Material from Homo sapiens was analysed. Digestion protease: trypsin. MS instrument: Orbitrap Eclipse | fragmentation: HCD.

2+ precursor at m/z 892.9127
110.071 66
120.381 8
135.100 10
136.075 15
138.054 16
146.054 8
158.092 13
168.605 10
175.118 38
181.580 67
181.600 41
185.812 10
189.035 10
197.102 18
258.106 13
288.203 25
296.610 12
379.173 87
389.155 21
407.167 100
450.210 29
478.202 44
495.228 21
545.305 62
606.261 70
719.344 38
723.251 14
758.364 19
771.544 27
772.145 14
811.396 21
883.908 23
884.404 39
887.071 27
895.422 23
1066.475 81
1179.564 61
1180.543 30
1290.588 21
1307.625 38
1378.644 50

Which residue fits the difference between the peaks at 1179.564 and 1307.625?
gap=128.061; residue=glutamine (Q); residue mass=128.059

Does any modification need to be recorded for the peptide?
Yes. Modification entry: cyclisation to pyroglutamate on the N-terminus.

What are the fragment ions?
175.118 y1 +R, 288.203 y2 +I, 545.305 y4 +QE, 1066.475 y9, 1179.564 y10 +L, 1307.625 y11 +Q, 1378.644 y12 +A, 758.364 y13^2+ +H, 407.167 b4, 478.202 b5 +A, 606.261 b6 +Q, 719.344 b7 +L, 158.092 y1-17, 1290.588 y11-17, 389.155 b4-18, 379.173 a4, 450.210 a5, 883.908 prec-18^2+, 884.404 prec-17^2+, 258.106 int(QE), 110.071 imm H, 136.075 imm Y

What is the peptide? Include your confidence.
[Gln->pyro-Glu]-QASHAQLGDAYDQEIR (confident)

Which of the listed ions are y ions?
y1, y2, y4, y9, y10, y11, y12 and y13.

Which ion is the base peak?
The identity of the m/z 407.167 peak is b4: the first 4 residues (QASH), charge 1+.